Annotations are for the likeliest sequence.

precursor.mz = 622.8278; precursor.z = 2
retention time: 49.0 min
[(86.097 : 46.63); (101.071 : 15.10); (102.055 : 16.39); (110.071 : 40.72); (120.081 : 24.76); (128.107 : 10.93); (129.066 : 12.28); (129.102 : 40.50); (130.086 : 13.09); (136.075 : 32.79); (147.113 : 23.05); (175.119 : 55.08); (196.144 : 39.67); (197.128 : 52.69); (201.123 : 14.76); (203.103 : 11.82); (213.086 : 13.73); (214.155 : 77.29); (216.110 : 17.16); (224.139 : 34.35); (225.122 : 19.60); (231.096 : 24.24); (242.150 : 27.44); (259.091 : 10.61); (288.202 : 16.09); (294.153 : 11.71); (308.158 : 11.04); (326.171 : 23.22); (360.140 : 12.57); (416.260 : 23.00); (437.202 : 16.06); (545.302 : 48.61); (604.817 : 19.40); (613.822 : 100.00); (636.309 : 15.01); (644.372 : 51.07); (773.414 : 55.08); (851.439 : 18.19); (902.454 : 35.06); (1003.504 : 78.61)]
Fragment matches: 86.097 = imm. L/I, 101.071 = a(1), 102.055 = imm. E, 175.119 = y(1), 203.103 = internal-TE-CO, 213.086 = internal-TE-H2O, 214.155 = a(2), 224.139 = b(2)-H2O, 225.122 = b(2)-NH3, 231.096 = internal-TE, 242.150 = b(2), 259.091 = internal-EE, 288.202 = y(2), 326.171 = b(3)-NH3, 360.140 = internal-TEE, 416.260 = y(3), 545.302 = y(4), 613.822 = prec-H2O²⁺, 644.372 = y(5), 773.414 = y(6), 902.454 = y(7), 1003.504 = y(8)
First choice: QLTEEVEQLR (prob. 99%)
Formula: C52H89N15O20
Monoisotopic mass: 1243.6408 Da
Mass error: +0.2 ppm
Share of listed intensity explained: 66%
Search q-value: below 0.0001
Precursor neutral mass: 1243.641 Da

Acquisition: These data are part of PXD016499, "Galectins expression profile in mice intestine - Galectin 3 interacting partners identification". The analysed material came from Mus musculus. Proteins were subjected to digestion with trypsin. Peptides were fragmented with HCD.